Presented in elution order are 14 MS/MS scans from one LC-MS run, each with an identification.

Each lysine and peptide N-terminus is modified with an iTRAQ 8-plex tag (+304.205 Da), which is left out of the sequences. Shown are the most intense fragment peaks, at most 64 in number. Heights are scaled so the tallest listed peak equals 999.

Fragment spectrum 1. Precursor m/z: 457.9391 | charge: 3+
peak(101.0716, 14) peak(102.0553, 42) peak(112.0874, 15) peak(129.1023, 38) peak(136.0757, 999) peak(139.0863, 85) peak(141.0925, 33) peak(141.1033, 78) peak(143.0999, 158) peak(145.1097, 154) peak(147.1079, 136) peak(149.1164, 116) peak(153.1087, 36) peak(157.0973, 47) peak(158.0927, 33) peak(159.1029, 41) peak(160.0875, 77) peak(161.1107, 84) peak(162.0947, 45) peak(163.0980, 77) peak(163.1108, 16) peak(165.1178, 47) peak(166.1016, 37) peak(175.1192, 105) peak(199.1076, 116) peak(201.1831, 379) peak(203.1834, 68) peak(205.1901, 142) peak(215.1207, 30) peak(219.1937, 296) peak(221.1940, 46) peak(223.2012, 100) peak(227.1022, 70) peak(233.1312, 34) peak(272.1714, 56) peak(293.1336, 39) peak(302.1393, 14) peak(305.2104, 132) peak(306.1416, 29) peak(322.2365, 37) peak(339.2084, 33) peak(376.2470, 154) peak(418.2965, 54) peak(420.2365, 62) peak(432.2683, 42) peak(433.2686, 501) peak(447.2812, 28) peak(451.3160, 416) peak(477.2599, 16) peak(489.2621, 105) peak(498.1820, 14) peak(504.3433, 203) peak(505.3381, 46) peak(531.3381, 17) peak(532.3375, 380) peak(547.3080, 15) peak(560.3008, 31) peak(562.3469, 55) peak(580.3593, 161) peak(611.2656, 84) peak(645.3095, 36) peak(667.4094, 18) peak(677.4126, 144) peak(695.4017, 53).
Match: AGVYPEK (confidence 99%)
Annotated peaks: 451.3160 = y1 | 580.3593 = y2 | 677.4126 = y3 | 339.2084 = y3++ | 376.2470 = b1 | 433.2686 = b2 | 532.3375 = b3 | 695.4017 = b4 | 562.3469 = y2-H2O | 504.3433 = a3 | 667.4094 = a4 | 129.1023 = int GV-CO | 157.0973 = int GV | 199.1076 = int PE-CO | 227.1022 = int PE | 102.0553 = E immonium | 136.0757 = Y immonium | 305.2104 = intact tag

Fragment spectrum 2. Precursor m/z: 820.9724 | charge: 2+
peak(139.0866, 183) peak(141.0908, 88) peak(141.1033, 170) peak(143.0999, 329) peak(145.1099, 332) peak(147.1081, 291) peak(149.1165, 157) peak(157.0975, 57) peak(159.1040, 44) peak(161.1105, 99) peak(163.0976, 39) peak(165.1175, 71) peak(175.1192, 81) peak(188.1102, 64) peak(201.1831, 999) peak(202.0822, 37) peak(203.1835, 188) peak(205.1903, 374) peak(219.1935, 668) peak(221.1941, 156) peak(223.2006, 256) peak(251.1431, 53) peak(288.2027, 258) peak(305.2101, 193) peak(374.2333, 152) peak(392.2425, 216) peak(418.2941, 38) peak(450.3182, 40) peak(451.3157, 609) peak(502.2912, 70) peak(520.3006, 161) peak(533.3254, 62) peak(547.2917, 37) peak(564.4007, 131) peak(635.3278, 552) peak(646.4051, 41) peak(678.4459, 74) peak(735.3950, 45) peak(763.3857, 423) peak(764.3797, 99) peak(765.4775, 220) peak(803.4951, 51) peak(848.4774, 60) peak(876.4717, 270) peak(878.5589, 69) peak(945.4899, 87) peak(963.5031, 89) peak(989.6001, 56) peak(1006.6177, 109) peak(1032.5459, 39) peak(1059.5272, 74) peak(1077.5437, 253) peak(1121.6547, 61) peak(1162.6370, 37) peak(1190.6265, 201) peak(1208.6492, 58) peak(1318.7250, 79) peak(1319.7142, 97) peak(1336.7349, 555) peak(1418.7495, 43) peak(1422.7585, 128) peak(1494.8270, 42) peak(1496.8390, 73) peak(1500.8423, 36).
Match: SQDQISNIK (confidence 99%)
Annotated peaks: 451.3157 = y1 | 564.4007 = y2 | 678.4459 = y3 | 765.4775 = y4 | 878.5589 = y5 | 1006.6177 = y6 | 1121.6547 = y7 | 392.2425 = b1 | 520.3006 = b2 | 635.3278 = b3 | 763.3857 = b4 | 876.4717 = b5 | 963.5031 = b6 | 1077.5437 = b7 | 1190.6265 = b8 | 374.2333 = y4-H2O++ | 989.6001 = y6-NH3 | 502.2912 = b2-H2O | 945.4899 = b6-H2O | 1059.5272 = b7-H2O | 735.3950 = a4 | 848.4774 = a5 | 1162.6370 = a8 | 305.2101 = intact tag

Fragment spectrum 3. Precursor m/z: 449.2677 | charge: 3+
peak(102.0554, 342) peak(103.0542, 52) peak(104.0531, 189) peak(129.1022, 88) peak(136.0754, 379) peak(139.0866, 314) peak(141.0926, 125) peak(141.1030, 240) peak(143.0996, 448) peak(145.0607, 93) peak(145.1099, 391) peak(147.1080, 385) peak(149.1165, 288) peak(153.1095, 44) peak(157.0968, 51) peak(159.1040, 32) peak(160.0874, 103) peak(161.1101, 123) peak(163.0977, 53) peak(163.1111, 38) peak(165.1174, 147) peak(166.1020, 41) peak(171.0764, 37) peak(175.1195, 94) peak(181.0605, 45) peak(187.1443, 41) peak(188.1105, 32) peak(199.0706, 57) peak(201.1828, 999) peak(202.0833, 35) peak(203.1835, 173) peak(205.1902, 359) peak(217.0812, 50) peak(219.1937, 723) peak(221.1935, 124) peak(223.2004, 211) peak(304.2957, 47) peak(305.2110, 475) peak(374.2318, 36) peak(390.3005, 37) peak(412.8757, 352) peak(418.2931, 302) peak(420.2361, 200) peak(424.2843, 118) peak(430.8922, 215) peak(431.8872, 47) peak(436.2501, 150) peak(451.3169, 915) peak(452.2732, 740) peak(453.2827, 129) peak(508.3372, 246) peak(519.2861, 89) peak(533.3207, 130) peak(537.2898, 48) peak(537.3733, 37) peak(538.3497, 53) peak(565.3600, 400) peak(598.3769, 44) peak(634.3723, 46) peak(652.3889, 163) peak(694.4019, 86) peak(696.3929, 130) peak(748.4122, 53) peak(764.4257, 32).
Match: FLESGGK (confidence 95%)
Annotated peaks: 451.3169 = y1 | 508.3372 = y2 | 652.3889 = y4 | 452.2732 = b1 | 565.3600 = b2 | 694.4019 = b3 | 634.3723 = y4-H2O | 424.2843 = a1 | 537.3733 = a2 | 102.0554 = E immonium | 305.2110 = intact tag

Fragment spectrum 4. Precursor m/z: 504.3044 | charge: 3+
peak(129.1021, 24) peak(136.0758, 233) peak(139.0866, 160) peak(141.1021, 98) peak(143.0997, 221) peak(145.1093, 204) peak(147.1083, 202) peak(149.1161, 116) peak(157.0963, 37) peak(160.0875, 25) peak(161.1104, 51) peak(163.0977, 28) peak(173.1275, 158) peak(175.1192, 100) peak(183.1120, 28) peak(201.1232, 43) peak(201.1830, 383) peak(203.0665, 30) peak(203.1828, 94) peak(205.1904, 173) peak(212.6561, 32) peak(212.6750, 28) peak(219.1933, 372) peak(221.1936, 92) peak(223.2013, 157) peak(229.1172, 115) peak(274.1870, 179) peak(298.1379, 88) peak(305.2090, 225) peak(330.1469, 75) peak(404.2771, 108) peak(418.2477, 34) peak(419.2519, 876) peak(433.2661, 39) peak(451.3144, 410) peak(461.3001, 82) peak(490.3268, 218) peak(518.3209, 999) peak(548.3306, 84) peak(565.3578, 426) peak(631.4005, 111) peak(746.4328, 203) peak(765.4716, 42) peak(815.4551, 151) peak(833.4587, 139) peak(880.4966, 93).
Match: NVIDSLNK (confidence 99%)
Annotated peaks: 451.3144 = y1 | 565.3578 = y2 | 765.4716 = y4 | 880.4966 = y5 | 419.2519 = b1 | 518.3209 = b2 | 631.4005 = b3 | 746.4328 = b4 | 833.4587 = b5 | 548.3306 = y2-NH3 | 815.4551 = b5-H2O | 490.3268 = a2 | 173.1275 = int SL-CO | 183.1120 = int SL-H2O | 201.1232 = int SL | 203.0665 = int DS | 229.1172 = int ID | 305.2090 = intact tag

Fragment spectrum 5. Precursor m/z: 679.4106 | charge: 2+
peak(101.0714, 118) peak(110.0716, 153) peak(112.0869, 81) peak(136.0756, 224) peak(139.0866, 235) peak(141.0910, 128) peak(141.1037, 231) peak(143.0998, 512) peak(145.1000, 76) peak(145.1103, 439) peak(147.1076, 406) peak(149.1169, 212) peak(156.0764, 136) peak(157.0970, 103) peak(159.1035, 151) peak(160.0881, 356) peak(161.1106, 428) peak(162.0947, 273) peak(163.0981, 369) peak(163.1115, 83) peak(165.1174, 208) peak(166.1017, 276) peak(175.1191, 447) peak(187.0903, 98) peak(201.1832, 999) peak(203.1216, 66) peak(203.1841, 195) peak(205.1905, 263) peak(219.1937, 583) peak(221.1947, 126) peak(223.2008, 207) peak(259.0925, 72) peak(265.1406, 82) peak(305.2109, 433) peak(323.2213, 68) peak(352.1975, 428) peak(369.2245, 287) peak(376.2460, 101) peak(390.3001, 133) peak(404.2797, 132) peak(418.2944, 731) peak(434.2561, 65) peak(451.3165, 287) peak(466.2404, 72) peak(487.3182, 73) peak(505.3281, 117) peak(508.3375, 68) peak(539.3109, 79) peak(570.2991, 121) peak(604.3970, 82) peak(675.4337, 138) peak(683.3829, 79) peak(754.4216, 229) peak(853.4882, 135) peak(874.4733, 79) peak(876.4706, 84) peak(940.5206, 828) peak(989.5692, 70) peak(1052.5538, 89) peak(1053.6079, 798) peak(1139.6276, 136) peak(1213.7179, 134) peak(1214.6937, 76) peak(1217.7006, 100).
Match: ISVAISNPPR (confidence 99%)
Annotated peaks: 175.1191 = y1 | 369.2245 = y3 | 570.2991 = y5 | 683.3829 = y6 | 754.4216 = y7 | 853.4882 = y8 | 940.5206 = y9 | 418.2944 = b1 | 505.3281 = b2 | 604.3970 = b3 | 675.4337 = b4 | 352.1975 = y3-NH3 | 466.2404 = y4-NH3 | 487.3182 = b2-H2O | 390.3001 = a1 | 112.0869 = R-NH3 immonium | 305.2109 = intact tag

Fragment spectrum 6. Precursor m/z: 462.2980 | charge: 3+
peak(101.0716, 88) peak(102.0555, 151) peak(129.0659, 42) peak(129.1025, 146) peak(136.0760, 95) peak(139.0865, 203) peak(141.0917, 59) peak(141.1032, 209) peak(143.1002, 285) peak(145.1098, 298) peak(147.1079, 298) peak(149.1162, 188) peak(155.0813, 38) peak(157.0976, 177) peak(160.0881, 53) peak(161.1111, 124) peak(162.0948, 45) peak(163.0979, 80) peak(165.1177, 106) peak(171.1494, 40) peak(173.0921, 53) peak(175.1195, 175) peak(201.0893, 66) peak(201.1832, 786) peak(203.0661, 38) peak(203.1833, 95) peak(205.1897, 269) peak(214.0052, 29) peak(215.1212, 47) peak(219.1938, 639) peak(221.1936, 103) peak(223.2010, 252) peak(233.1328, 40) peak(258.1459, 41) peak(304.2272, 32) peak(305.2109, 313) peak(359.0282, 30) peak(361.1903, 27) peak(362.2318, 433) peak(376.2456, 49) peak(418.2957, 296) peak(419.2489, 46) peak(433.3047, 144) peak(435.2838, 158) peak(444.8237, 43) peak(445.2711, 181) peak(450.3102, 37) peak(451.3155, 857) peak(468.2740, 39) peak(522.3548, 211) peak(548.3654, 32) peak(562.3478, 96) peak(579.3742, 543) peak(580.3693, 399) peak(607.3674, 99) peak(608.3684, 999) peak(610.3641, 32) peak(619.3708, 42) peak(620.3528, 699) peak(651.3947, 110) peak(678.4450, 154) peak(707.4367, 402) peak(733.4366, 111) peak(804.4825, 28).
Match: GVFVVGAK (confidence 99%)
Annotated peaks: 451.3155 = y1 | 522.3548 = y2 | 579.3742 = y3 | 678.4450 = y4 | 362.2318 = b1 | 608.3684 = b3 | 707.4367 = b4 | 562.3478 = y3-NH3 | 433.3047 = a2 | 580.3693 = a3 | 305.2109 = intact tag

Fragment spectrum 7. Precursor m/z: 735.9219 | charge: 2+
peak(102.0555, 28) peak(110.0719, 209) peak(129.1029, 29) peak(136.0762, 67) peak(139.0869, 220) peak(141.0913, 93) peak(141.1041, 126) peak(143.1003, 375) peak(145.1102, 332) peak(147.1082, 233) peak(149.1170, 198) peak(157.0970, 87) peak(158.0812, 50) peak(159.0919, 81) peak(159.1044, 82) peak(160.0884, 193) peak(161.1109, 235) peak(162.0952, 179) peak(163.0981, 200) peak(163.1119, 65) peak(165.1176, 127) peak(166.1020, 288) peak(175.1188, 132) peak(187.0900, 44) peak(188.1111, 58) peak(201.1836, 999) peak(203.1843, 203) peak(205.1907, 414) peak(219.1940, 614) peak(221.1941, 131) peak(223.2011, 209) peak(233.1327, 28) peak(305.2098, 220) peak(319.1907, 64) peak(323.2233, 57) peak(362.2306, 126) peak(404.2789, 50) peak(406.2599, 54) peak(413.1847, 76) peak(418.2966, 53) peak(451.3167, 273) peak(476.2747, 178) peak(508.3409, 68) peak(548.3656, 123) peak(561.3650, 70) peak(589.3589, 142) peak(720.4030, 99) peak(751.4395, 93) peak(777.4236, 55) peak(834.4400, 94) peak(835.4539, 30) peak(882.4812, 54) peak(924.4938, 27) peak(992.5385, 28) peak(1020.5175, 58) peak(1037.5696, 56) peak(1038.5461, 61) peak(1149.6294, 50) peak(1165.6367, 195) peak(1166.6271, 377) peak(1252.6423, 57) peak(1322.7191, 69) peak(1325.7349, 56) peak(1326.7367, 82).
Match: GNLMGGWK (confidence 90%)
Annotated peaks: 451.3167 = y1 | 751.4395 = y4 | 882.4812 = y5 | 362.2306 = b1 | 476.2747 = b2 | 589.3589 = b3 | 720.4030 = b4 | 777.4236 = b5 | 834.4400 = b6 | 1020.5175 = b7 | 561.3650 = a3 | 159.0919 = W immonium | 305.2098 = intact tag

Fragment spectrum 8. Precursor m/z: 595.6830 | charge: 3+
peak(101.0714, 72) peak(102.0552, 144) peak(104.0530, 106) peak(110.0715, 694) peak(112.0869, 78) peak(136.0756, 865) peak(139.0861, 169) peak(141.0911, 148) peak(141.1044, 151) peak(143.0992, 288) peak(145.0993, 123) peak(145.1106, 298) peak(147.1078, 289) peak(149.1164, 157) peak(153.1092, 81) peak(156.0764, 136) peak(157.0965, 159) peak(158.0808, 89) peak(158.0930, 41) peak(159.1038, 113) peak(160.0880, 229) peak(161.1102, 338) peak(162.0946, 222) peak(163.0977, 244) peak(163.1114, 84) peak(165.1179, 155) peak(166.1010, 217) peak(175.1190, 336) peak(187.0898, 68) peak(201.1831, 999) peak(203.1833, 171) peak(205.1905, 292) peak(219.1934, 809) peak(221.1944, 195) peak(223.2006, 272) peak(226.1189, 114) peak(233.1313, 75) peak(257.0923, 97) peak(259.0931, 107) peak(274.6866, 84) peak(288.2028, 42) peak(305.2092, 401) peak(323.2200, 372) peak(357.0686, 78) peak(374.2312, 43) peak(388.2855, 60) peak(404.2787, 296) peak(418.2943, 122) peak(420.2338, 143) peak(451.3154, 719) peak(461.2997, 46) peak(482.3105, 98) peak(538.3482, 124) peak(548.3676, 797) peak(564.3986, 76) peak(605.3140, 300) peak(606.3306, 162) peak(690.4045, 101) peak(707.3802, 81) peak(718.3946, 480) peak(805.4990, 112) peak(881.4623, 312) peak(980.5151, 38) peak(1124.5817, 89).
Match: DANLYVSGLPK (confidence 99%)
Annotated peaks: 451.3154 = y1 | 548.3676 = y2 | 274.6866 = y2++ | 805.4990 = y5 | 420.2338 = b1 | 605.3140 = b3 | 718.3946 = b4 | 881.4623 = b5 | 980.5151 = b6 | 1124.5817 = b8 | 690.4045 = a4 | 136.0756 = Y immonium | 305.2092 = intact tag

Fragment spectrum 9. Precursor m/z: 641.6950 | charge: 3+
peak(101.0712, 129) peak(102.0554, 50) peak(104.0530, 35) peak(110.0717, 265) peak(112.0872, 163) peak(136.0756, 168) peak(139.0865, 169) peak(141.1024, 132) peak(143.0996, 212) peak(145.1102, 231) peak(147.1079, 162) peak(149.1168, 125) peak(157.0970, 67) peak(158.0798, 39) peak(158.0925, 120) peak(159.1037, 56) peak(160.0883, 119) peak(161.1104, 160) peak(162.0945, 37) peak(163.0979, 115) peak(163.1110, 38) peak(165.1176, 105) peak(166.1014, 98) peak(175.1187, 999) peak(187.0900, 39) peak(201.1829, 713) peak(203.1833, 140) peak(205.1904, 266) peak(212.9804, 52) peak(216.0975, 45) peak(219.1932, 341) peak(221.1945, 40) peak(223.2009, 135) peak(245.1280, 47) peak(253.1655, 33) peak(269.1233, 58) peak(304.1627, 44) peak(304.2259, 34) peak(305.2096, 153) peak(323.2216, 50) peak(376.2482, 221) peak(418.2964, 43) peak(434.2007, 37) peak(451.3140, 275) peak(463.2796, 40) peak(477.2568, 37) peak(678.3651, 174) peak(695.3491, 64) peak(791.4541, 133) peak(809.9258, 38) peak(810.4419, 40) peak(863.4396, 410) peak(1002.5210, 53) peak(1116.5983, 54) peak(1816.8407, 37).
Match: ASSQIIRPAPFFER (confidence 99%)
Annotated peaks: 175.1187 = y1 | 304.1627 = y2 | 695.3491 = y5 | 863.4396 = y7 | 376.2482 = b1 | 463.2796 = b2 | 678.3651 = b4 | 791.4541 = b5 | 158.0925 = y1-NH3 | 434.2007 = y3-NH3 | 1002.5210 = y8-NH3 | 101.0712 = Q immonium | 102.0554 = E immonium | 112.0872 = R-NH3 immonium | 305.2096 = intact tag

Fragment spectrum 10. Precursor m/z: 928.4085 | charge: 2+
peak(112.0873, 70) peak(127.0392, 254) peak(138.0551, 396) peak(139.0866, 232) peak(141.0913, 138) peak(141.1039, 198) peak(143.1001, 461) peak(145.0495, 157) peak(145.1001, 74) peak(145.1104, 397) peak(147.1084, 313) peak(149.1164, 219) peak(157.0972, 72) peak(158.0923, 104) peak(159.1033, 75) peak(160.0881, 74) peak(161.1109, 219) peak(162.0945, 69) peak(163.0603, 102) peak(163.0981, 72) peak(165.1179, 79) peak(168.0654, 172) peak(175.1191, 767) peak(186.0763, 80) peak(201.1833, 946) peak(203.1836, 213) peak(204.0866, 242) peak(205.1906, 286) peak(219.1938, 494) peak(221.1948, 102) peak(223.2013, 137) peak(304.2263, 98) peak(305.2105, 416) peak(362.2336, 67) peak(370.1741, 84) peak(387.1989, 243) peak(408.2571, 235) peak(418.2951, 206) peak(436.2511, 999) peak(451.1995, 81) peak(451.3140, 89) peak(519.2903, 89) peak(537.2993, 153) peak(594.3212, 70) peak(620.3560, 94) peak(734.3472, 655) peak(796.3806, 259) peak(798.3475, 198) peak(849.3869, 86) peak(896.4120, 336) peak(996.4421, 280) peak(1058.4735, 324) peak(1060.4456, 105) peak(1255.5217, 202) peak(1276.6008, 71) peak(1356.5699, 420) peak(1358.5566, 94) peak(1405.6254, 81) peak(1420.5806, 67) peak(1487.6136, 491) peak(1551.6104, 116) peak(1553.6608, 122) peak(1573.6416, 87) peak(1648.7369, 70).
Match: MTGSDFDFAEM[Oxidation]ER (confidence 99%)
Annotated peaks: 175.1191 = y1 | 451.1995 = y3 | 798.3475 = y6 | 1060.4456 = y8 | 1420.5806 = y12 | 436.2511 = b1 | 537.2993 = b2 | 594.3212 = b3 | 796.3806 = b5 | 1058.4735 = b7 | 1276.6008 = b9 | 1405.6254 = b10 | 158.0923 = y1-NH3 | 387.1989 = y3-CH4SO | 734.3472 = y6-CH4SO | 996.4421 = y8-CH4SO | 1255.5217 = y11-CH4SO | 1356.5699 = y12-CH4SO | 519.2903 = b2-H2O | 408.2571 = a1 | 896.4120 = precursor-CH4SO++ | 112.0873 = R-NH3 immonium | 305.2105 = intact tag

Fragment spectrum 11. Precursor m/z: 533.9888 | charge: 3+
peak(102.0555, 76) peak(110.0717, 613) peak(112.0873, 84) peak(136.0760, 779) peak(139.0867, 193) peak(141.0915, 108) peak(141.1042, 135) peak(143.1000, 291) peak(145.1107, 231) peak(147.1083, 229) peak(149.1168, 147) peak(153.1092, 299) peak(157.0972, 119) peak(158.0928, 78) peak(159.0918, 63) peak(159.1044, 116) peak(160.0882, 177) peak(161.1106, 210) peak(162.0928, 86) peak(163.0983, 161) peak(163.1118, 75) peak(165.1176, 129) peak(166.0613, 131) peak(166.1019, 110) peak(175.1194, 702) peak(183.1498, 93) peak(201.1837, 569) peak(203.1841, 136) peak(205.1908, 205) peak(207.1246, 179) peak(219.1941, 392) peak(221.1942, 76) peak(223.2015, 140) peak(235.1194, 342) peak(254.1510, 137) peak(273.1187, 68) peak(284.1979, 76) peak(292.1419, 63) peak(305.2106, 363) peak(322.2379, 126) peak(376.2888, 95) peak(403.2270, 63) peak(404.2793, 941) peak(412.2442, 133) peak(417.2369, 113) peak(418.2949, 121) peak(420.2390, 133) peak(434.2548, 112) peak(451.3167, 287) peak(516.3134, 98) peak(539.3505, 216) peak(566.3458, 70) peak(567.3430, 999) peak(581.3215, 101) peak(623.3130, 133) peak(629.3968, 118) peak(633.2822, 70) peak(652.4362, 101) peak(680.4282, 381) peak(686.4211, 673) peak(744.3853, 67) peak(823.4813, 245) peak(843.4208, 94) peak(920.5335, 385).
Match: VYIPHGLILDR (confidence 99%)
Annotated peaks: 175.1194 = y1 | 403.2270 = y3 | 516.3134 = y4 | 629.3968 = y5 | 686.4211 = y6 | 823.4813 = y7 | 412.2442 = y7++ | 920.5335 = y8 | 404.2793 = b1 | 567.3430 = b2 | 680.4282 = b3 | 158.0928 = y1-NH3 | 273.1187 = y2-NH3 | 376.2888 = a1 | 539.3505 = a2 | 652.4362 = a3 | 207.1246 = int PH-CO | 235.1194 = int PH | 284.1979 = int GLI | 292.1419 = int PHG | 110.0717 = H immonium | 112.0873 = R-NH3 immonium | 136.0760 = Y immonium | 305.2106 = intact tag

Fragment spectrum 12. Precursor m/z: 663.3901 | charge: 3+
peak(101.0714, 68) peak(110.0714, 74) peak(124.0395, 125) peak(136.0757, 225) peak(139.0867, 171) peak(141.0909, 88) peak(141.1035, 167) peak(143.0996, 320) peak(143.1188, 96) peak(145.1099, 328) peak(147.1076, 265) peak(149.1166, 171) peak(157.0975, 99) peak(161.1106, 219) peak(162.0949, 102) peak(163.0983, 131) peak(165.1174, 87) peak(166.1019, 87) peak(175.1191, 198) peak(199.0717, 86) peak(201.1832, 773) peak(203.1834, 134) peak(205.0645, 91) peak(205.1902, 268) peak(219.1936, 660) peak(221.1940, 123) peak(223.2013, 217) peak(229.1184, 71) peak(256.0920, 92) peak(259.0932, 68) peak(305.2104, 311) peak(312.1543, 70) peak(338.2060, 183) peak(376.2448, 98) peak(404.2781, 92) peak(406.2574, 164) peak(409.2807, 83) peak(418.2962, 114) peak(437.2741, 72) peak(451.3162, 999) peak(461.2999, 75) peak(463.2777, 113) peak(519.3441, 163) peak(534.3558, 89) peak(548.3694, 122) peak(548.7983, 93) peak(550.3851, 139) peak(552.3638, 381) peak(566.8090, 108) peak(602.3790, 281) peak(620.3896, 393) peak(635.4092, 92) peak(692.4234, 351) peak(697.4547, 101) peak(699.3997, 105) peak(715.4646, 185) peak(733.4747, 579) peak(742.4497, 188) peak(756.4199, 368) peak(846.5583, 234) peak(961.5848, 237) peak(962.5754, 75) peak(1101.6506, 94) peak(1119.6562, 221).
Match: TLTLIDTGIGM[Oxidation]TK (confidence 99%)
Annotated peaks: 451.3162 = y1 | 552.3638 = y2 | 699.3997 = y3 | 756.4199 = y4 | 406.2574 = b1 | 519.3441 = b2 | 620.3896 = b3 | 733.4747 = b4 | 846.5583 = b5 | 961.5848 = b6 | 1119.6562 = b8 | 534.3558 = y2-H2O | 692.4234 = y4-CH4SO | 602.3790 = b3-H2O | 715.4646 = b4-H2O | 1101.6506 = b8-H2O | 305.2104 = intact tag

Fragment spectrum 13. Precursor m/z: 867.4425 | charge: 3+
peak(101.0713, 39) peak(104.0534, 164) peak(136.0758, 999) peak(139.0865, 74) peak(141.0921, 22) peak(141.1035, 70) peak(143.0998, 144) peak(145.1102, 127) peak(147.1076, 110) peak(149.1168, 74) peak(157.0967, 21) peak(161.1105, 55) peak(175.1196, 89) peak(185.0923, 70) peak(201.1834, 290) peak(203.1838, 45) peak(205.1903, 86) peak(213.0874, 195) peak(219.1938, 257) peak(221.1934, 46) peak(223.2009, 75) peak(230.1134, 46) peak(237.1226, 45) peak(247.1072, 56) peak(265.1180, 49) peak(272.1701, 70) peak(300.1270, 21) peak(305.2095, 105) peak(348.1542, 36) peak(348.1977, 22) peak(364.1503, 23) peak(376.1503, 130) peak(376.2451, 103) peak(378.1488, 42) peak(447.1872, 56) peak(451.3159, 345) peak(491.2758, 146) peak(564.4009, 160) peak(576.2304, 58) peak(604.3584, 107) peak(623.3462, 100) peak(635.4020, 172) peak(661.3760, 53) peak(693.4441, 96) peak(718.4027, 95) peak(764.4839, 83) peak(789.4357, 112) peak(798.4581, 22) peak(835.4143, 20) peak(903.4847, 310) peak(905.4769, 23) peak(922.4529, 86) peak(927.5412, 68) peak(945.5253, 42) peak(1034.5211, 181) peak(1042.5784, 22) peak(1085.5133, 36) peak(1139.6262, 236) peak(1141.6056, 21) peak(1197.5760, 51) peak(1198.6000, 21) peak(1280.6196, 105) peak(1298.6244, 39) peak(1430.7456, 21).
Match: ADLGGANMYTYPDYAELK (confidence 99%)
Annotated peaks: 451.3159 = y1 | 564.4009 = y2 | 693.4441 = y3 | 764.4839 = y4 | 927.5412 = y5 | 1042.5784 = y6 | 1139.6262 = y7 | 376.2451 = b1 | 491.2758 = b2 | 604.3584 = b3 | 661.3760 = b4 | 718.4027 = b5 | 789.4357 = b6 | 903.4847 = b7 | 1034.5211 = b8 | 1197.5760 = b9 | 1298.6244 = b10 | 1280.6196 = b10-H2O | 185.0923 = int PD-CO | 213.0874 = int PD | 237.1226 = int YT-CO | 247.1072 = int YT-H2O | 265.1180 = int YT | 300.1270 = int GGAN | 364.1503 = int YAE | 376.1503 = int YPD | 447.1872 = int PDYA | 576.2304 = int PDYAE | 104.0534 = M immonium | 136.0758 = Y immonium | 305.2095 = intact tag

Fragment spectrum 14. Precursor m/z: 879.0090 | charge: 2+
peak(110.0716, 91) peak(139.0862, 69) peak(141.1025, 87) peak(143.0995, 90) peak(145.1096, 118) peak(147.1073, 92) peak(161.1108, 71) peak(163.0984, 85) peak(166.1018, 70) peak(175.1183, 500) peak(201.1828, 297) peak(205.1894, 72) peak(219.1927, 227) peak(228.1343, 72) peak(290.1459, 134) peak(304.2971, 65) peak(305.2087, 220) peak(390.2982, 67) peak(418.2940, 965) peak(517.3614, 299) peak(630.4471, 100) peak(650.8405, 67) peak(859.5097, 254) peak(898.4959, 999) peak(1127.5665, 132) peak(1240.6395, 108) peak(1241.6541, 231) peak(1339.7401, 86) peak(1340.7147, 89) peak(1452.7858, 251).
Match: LVLGGDPVAVIEDR (confidence 90%)
Annotated peaks: 175.1183 = y1 | 290.1459 = y2 | 898.4959 = y8 | 1127.5665 = y11 | 1240.6395 = y12 | 1339.7401 = y13 | 418.2940 = b1 | 517.3614 = b2 | 630.4471 = b3 | 859.5097 = b6 | 390.2982 = a1 | 228.1343 = int LGG | 305.2087 = intact tag

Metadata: The biological material was derived from Acanthochromis polyacanthus. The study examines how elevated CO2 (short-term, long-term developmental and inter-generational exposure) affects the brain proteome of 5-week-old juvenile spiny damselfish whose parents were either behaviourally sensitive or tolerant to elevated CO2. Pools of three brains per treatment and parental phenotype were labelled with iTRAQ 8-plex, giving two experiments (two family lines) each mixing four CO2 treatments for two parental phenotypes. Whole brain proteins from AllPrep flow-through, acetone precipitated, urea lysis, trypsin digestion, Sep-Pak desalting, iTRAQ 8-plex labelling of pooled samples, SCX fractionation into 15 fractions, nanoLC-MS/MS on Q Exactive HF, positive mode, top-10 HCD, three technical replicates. Experimental condition: material: whole brain; time: juvenile, 5 weeks old; extract: protein, tryptic peptides, SCX fractionated; mixed channels: control and elevated CO2 (short-term, long-term, inter-generational) for sensitive and tolerant parental phenotypes. The protease here was trypsin. The data come from Q Exactive HF.